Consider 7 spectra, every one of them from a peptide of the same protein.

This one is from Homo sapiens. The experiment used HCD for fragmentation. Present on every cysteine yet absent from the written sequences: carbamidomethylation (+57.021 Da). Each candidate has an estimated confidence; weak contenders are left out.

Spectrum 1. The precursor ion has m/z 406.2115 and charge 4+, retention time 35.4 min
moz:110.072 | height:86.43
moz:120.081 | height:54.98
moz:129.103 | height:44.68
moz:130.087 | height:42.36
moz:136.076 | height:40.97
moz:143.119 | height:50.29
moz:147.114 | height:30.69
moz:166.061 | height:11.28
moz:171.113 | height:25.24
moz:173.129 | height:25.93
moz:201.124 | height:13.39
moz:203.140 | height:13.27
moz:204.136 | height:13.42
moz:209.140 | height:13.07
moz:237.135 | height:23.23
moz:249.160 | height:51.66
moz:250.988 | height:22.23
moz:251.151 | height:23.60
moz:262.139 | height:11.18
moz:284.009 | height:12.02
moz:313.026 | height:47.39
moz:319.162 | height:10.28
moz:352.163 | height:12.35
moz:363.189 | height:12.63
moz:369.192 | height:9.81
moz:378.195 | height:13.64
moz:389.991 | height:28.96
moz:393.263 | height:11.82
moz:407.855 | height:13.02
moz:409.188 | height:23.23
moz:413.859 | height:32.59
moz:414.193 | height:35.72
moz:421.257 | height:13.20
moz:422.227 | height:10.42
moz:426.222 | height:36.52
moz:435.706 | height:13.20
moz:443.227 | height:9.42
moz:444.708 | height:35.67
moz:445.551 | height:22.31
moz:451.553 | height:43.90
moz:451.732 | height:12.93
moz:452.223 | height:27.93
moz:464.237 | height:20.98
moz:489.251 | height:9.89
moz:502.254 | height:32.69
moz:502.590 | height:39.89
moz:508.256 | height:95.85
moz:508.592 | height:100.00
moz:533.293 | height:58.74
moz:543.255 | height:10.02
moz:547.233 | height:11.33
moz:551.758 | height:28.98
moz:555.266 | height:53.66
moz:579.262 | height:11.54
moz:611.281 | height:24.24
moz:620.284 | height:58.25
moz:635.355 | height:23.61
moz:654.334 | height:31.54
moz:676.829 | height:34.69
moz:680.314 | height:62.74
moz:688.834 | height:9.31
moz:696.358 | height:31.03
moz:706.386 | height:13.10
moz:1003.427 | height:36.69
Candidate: VGLLHVDAHTDTTDK (0.99)
Marked peaks: 110.072 immonium H, 129.103 a2, 130.087 y1-NH3, 143.119 int(GL-CO), 147.114 y1, 171.113 int(GL), 209.140 int(HV-CO), 237.135 int(HV), 251.151 int(LH), 262.139 y2, 352.163 int(HVD), 363.189 y3, 409.188 y7²⁺, 413.859 y11³⁺, 414.193 y11³⁺+i, 421.257 int(GLLH), 435.706 y8-H2O²⁺, 444.708 y8²⁺, 451.553 y12³⁺, 464.237 y4, 489.251 y13³⁺, 508.256 y14³⁺, 508.592 y14³⁺+i, 551.758 y10²⁺, 579.262 y5, 611.281 y11-H2O²⁺, 620.284 y11²⁺, 676.829 y12²⁺, 680.314 y6, 1003.427 y9

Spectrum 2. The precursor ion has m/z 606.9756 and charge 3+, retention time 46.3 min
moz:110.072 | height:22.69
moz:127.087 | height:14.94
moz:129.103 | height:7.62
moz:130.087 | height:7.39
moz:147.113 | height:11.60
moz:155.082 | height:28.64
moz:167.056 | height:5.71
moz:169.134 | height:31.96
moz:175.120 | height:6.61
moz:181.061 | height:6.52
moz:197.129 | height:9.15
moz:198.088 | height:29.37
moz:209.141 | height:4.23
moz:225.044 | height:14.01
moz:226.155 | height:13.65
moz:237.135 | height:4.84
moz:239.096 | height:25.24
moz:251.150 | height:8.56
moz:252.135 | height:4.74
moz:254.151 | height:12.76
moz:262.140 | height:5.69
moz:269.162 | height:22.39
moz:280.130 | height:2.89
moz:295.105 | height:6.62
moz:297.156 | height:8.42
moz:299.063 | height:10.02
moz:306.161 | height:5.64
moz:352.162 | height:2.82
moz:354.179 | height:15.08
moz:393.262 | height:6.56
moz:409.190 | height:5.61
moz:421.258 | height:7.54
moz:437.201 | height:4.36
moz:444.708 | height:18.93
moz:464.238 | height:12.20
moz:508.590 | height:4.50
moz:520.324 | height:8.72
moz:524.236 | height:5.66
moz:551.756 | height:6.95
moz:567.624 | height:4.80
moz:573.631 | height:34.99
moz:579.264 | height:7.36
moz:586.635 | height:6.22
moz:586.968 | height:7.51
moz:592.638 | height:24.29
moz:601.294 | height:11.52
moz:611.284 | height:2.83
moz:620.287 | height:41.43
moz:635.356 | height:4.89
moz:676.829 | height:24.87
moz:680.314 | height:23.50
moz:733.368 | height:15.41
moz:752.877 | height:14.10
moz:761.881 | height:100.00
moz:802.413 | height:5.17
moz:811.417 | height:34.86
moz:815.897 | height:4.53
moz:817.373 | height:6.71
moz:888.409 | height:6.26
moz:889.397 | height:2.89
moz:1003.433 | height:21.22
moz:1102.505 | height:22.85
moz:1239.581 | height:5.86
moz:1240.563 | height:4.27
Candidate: [Carbamyl]-GPVGLLHVDAHTDTTDK (0.99)
Marked peaks: 110.072 immonium H, 129.103 y1-H2O, 130.087 y1-NH3, 147.113 y1, 169.134 int(PV-CO), 197.129 int(PV), 198.088 b2, 209.141 int(HV-CO), 237.135 int(HV), 251.150 int(LH), 254.151 int(PVG), 262.140 y2, 269.162 a3, 297.156 b3, 352.162 int(HVD), 354.179 b4, 409.190 y7²⁺, 421.258 int(GLLH), 444.708 y8²⁺, 464.238 y4, 551.756 y10²⁺, 573.631 y16³⁺, 579.264 y5, 601.294 p-NH3³⁺, 611.284 y11-H2O²⁺, 620.287 y11²⁺, 676.829 y12²⁺, 680.314 y6, 733.368 y13²⁺, 752.877 y14-H2O²⁺, 761.881 y14²⁺, 802.413 y15-H2O²⁺, 811.417 y15²⁺, 817.373 y7, 888.409 y8, 1003.433 y9, 1102.505 y10

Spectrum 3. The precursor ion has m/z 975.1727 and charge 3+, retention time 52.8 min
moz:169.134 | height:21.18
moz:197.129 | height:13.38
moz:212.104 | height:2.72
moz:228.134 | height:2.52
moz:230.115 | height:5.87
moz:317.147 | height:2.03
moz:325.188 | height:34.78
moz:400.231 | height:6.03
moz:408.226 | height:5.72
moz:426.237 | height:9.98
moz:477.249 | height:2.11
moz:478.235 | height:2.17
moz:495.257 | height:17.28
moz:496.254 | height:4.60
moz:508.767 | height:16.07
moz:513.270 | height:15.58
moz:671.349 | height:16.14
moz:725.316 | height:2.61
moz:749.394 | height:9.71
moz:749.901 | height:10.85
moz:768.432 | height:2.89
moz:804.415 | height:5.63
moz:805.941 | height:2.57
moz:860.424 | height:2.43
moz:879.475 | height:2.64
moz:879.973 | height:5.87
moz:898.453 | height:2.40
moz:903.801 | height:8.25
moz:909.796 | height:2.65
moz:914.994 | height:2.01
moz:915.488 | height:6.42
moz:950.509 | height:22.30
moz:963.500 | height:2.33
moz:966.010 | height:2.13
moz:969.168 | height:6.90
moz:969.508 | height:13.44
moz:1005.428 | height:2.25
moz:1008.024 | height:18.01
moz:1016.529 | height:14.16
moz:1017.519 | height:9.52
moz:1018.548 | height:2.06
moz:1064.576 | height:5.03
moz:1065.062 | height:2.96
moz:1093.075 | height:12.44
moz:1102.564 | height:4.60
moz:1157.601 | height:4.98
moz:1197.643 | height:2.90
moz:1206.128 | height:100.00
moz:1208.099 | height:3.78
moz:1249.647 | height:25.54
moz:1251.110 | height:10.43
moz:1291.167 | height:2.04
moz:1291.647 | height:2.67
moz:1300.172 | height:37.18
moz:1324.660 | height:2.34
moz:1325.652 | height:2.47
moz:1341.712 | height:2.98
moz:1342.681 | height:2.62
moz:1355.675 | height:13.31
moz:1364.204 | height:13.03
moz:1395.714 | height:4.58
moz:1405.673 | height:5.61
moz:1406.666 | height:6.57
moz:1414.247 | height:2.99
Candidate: PVQTSPEGLDAAFIGVPLDTGTSNRPGAR (0.99)
Marked peaks: 169.134 a2, 197.129 b2, 212.104 int(QT-H2O), 228.134 int(VQ), 230.115 int(QT), 317.147 int(QTS), 325.188 b3, 400.231 y4, 408.226 b4-H2O, 426.237 b4, 495.257 b5-H2O, 508.767 y10²⁺, 513.270 b5, 671.349 y13²⁺, 749.394 y15²⁺, 749.901 y15²⁺+i, 805.941 y16²⁺, 879.475 y17²⁺, 898.453 y9-NH3, 909.796 y27³⁺, 914.994 y18²⁺, 915.488 y9, 950.509 y19²⁺, 969.168 p-H2O³⁺, 969.508 p-NH3³⁺, 1008.024 y20²⁺, 1016.529 y10, 1064.576 y21²⁺, 1093.075 y22²⁺, 1157.601 y23²⁺, 1206.128 y24²⁺, 1249.647 y25²⁺, 1291.167 y26-H2O²⁺, 1291.647 y26-NH3²⁺, 1300.172 y26²⁺, 1324.660 y13-NH3, 1325.652 y13-NH3+i, 1341.712 y13, 1355.675 y27-NH3²⁺, 1364.204 y27²⁺

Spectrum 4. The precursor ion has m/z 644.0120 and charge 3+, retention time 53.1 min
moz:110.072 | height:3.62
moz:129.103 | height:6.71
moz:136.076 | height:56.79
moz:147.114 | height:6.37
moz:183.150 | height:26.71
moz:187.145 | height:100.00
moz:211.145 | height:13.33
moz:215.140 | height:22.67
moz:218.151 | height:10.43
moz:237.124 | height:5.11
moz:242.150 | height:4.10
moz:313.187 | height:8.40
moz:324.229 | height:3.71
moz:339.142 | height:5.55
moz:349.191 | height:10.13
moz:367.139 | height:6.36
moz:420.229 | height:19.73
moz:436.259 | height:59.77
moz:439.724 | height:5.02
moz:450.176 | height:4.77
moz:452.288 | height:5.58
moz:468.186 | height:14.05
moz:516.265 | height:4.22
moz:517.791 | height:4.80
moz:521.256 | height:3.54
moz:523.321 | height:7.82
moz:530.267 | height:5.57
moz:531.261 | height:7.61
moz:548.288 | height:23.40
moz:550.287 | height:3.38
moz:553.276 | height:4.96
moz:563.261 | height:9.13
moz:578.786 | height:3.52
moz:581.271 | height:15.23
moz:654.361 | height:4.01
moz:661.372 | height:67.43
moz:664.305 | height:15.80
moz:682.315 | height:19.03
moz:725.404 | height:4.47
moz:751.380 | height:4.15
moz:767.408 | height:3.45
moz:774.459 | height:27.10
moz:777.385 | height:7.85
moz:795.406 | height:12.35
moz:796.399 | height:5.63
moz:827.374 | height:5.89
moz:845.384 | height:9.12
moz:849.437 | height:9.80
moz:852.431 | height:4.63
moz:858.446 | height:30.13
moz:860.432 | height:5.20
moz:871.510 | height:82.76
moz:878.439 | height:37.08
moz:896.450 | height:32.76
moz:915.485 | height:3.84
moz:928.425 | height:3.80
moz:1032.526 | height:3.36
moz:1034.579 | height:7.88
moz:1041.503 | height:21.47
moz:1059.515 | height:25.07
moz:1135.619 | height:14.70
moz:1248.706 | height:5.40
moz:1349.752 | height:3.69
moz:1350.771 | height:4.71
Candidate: TLGGDHTITYPILQAMAK (0.99)
Marked peaks: 110.072 immonium H, 129.103 y1-H2O, 136.076 immonium Y, 147.114 y1, 183.150 int(PI-CO), 187.145 a2, 211.145 int(PI), 215.140 b2, 218.151 y2, 242.150 int(LQ), 313.187 int(LQA), 324.229 int(PIL), 349.191 y3, 367.139 int(GGDH), 420.229 y4, 436.259 y8²⁺, 439.724 b9-H2O²⁺, 452.288 int(PILQ), 517.791 y9²⁺, 521.256 b10-H2O²⁺, 531.261 y5-NH3, 548.288 y5, 553.276 a6, 563.261 b6-H2O, 578.786 b11²⁺, 581.271 b6, 661.372 y6, 664.305 b7-H2O, 682.315 b7, 767.408 a8, 774.459 y7, 777.385 b8-H2O, 795.406 b8, 849.437 y16-H2O²⁺, 858.446 y16²⁺, 871.510 y8, 878.439 b9-H2O, 896.450 b9, 1034.579 y9, 1041.503 b10-H2O, 1059.515 b10, 1135.619 y10, 1248.706 y11, 1349.752 y12

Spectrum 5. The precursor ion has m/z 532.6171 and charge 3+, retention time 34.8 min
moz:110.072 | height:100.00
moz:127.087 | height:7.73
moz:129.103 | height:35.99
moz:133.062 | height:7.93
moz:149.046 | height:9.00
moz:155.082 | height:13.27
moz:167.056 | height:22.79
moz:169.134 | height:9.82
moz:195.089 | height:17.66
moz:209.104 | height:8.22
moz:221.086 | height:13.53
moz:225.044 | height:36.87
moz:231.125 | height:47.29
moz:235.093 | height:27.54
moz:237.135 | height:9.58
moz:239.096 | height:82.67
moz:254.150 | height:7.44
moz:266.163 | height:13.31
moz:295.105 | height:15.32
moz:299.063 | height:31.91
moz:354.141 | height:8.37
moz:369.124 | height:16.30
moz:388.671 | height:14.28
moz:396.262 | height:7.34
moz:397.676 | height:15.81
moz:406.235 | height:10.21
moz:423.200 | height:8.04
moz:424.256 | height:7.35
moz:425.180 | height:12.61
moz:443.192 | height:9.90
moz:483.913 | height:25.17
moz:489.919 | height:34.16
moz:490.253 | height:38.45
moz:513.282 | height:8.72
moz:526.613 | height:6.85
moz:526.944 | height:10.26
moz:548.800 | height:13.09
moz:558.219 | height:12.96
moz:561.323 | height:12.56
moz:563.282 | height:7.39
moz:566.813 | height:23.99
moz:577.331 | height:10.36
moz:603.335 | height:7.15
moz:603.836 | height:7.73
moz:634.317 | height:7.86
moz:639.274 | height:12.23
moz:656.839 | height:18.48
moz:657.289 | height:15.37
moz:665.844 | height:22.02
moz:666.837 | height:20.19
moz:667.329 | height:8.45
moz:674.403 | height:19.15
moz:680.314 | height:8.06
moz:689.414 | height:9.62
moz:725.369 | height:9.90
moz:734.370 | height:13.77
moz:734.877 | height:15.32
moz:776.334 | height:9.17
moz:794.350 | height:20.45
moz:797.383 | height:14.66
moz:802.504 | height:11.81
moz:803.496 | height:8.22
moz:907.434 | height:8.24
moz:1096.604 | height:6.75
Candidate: KHGPVGLLHVDAHTD (0.99)
Marked peaks: 110.072 immonium H, 235.093 y2, 254.150 int(GPV), 266.163 b2, 354.141 y3-H2O, 388.671 y7-H2O²⁺, 397.676 y7²⁺, 423.200 int(HVDA), 425.180 y4-H2O, 443.192 y4, 489.919 y14³⁺, 490.253 y14³⁺+i, 526.613 p-H2O³⁺, 526.944 p-NH3³⁺, 558.219 y5, 577.331 b11²⁺, 639.274 y6-H2O, 656.839 y13-H2O²⁺, 657.289 y6, 665.844 y13²⁺, 689.414 b7, 725.369 y14-H2O²⁺, 734.370 y14²⁺, 734.877 y14²⁺+i, 776.334 y7-H2O, 794.350 y7, 802.504 b8, 907.434 y8

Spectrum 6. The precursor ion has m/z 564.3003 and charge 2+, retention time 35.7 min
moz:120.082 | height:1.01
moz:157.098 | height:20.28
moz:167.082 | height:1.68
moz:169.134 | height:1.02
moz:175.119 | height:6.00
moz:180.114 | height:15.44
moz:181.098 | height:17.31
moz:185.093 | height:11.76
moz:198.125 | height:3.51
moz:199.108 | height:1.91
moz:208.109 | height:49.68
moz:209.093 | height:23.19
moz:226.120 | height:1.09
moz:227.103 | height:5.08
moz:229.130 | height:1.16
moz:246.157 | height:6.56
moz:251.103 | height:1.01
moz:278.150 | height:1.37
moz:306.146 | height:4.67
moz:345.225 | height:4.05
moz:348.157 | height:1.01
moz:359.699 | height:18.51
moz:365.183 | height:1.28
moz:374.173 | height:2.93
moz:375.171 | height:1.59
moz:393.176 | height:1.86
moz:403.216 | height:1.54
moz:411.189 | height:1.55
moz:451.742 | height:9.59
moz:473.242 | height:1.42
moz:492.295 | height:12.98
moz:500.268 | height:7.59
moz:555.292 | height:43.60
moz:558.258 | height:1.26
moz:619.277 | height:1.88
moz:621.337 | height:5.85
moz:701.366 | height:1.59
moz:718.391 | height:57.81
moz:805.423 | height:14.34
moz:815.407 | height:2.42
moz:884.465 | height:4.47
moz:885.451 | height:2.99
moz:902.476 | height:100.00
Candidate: QPPSPEFVAR (0.99)
Marked peaks: 120.082 immonium F, 157.098 int(PS-CO), 167.082 int(PS-H2O), 175.119 y1, 185.093 int(PS), 198.125 a2, 199.108 int(PE-CO), 208.109 b2-H2O, 209.093 b2-NH3, 226.120 b2, 227.103 int(PE), 229.130 y2-NH3, 246.157 y2, 306.146 b3-NH3, 345.225 y3, 359.699 y6²⁺, 374.173 int(PEF), 393.176 b4-NH3, 403.216 y7²⁺, 411.189 int(PSPE), 451.742 y8²⁺, 473.242 int(PEFV), 492.295 y4, 500.268 y9²⁺, 555.292 p-H2O²⁺, 558.258 int(PSPEF), 619.277 b6-NH3, 621.337 y5, 701.366 y6-NH3, 718.391 y6, 805.423 y7, 884.465 y8-H2O, 885.451 y8-NH3, 902.476 y8

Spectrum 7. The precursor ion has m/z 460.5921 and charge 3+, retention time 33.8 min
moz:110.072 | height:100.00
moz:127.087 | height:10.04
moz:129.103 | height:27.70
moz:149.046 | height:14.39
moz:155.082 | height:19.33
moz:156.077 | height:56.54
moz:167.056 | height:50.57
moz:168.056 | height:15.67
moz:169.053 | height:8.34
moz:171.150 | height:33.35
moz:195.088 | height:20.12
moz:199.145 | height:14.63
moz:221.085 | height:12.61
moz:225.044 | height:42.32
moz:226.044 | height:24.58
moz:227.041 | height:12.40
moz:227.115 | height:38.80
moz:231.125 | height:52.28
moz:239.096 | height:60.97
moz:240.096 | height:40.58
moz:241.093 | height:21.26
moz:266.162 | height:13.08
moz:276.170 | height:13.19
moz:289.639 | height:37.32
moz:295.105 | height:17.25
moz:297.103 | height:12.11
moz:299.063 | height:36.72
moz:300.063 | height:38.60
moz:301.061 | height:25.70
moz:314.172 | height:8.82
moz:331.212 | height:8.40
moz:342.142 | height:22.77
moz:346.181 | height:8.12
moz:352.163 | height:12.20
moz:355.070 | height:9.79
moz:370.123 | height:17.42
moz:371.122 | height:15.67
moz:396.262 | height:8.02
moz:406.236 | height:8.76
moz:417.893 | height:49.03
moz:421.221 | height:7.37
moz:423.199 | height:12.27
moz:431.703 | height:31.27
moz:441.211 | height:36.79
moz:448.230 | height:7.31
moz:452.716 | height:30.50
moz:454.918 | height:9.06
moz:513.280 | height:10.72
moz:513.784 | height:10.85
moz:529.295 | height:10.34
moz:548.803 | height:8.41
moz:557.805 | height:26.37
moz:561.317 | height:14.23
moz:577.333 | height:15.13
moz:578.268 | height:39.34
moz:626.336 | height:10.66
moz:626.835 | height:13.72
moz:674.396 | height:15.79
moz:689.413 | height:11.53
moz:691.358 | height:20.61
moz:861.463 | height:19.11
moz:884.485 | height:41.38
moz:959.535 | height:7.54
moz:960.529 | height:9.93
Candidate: KHGPVGLLHVDAH (0.99)
Marked peaks: 110.072 immonium H, 156.077 y1, 227.115 y2, 266.162 b2, 289.639 y5²⁺, 342.142 y3, 346.181 y6²⁺, 352.163 int(HVD), 417.893 y12³⁺, 423.199 y4-H2O, 441.211 y4, 454.918 p-NH3³⁺, 529.295 y10²⁺, 548.803 y11-H2O²⁺, 557.805 y11²⁺, 577.333 b11²⁺, 578.268 y5, 626.336 y12²⁺, 626.835 y12²⁺+i, 689.413 b7, 691.358 y6, 861.463 y8, 960.529 y9

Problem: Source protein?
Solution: Guanidino acid hydrolase, mitochondrial (AGMAT, Q9BSE5).

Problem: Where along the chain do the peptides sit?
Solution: QPPSPEFVAR (43-52), PVQTSPEGLDAAFIGVPLDTGTSNRPGAR (63-91), TLGGDHTITYPILQAMAK (157-174), KHGPVGLLHVDAH (175-187), KHGPVGLLHVDAHTD (175-189), GPVGLLHVDAHTDTTDK (177-193), VGLLHVDAHTDTTDK (179-193).

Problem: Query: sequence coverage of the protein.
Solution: The protein has 352 residues and they cover 76 of them (22%).